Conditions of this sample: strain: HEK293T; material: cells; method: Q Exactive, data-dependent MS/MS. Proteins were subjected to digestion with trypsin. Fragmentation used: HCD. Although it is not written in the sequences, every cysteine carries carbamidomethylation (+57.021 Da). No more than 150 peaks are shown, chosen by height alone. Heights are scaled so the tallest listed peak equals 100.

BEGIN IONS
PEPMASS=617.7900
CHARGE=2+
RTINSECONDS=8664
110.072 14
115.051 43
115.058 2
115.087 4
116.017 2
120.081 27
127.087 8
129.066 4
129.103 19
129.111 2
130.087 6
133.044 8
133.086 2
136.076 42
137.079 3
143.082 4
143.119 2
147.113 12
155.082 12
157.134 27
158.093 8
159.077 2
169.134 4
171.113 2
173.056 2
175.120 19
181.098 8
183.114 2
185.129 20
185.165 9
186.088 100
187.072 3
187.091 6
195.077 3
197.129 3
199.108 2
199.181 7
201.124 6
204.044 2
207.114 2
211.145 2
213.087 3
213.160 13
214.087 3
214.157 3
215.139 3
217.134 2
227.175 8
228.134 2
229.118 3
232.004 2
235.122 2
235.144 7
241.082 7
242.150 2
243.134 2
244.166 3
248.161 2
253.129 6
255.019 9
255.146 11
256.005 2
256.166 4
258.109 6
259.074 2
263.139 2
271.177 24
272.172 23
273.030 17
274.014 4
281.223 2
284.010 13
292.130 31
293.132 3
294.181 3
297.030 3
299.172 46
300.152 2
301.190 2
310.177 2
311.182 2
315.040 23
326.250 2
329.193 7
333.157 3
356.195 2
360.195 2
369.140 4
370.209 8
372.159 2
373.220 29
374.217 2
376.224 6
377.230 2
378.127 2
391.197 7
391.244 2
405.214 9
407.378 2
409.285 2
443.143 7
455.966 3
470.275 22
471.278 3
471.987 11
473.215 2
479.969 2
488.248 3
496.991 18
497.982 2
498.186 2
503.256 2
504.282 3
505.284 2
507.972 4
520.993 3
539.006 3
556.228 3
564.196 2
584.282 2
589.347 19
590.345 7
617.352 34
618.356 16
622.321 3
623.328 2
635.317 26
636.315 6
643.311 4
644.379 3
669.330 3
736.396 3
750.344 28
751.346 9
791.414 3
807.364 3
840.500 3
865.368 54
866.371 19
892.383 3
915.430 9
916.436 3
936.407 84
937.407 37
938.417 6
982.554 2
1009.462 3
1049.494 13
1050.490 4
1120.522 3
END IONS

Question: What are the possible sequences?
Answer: (carb)-AALADDFDTPR, 99%

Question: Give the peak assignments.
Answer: 175.120 y1 | 272.172 y2 | 373.220 y3 | 488.248 y4 | 635.317 y5 | 750.344 y6 | 865.368 y7 | 936.407 y8 | 1049.494 y9 | 1120.522 y10 | 115.051 b1 | 186.088 b2 | 299.172 b3 | 370.209 b4 | 255.146 y2-17 | 356.195 y3-17 | 158.093 a2 | 271.177 a3 | 157.134 int. AL-28 | 159.077 int. AD-28 | 171.113 int. TP-28 | 181.098 int. TP-18 | 185.129 int. AL | 187.072 int. AD | 199.108 int. TP | 256.166 int. ALA | 378.127 int. DDF | 120.081 imm F | 187.091 b2+i | 636.315 y5+i | 751.346 y6+i | 866.371 y7+i | 937.407 y8+i | 938.417 y8+2i | 1050.490 y9+i